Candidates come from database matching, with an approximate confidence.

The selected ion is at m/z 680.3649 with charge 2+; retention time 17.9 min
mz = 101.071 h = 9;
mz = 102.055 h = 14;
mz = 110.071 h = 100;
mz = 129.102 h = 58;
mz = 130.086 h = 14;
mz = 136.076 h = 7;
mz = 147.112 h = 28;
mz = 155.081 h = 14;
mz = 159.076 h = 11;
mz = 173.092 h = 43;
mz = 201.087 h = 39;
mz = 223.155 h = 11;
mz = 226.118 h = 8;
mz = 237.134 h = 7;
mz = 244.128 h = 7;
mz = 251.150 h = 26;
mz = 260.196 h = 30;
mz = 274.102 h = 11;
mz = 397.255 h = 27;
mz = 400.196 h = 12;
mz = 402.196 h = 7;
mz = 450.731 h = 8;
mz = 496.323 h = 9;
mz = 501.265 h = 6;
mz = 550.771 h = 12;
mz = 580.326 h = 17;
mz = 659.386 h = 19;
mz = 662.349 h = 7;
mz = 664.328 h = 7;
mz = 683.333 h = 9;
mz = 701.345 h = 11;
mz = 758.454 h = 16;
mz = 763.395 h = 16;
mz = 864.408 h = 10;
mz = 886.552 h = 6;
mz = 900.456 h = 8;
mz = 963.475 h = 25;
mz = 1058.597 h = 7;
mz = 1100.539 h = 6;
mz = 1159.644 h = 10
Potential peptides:
1) AETGDKVYVHLK (99%)
Mods: none
Formula: C61H98N16O19
Calculated monoisotopic mass: 1358.7194 Da
Mass error: -3.1 ppm
Explained intensity: 88%
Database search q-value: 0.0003
Source protein: Ceruloplasmin (CP, P00450)
Protein's organism: Homo sapiens
Neutral mass: 1358.715 Da
Residues whose order the peaks leave open: A1-E2, G4-D5
Identified fragments:
* 147.112 = y1
* 260.196 = y2
* 397.255 = y3
* 496.323 = y4
* 659.386 = y5
* 758.454 = y6
* 886.552 = y7
* 1058.597 = y9
* 1159.644 = y10
* 580.326 = y10 2+
* 201.087 = b2
* 701.345 = b7
* 864.408 = b8
* 963.475 = b9
* 1100.539 = b10
* 550.771 = b10 2+
* 129.102 = y1-H2O
* 130.086 = y1-NH3
* 683.333 = b7-H2O
* 173.092 = a2
* 159.076 = internal TG
* 223.155 = internal HL-CO
* 237.134 = internal VH
* 244.128 = internal DK
* 251.150 = internal HL
* 274.102 = internal TGD
* 400.196 = internal YVH
* 402.196 = internal TGDK
* 102.055 = imm(E)
* 110.071 = imm(H)
* 136.076 = imm(Y)

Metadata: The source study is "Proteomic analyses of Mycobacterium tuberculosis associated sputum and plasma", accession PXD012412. The study's record names Mycobacterium tuberculosis and Homo sapiens. The sample: material: blood plasma; extract: FASP tryptic digest. Proteins were cut into peptides with trypsin. Recorded with HCD fragmentation (instrument: Q Exactive).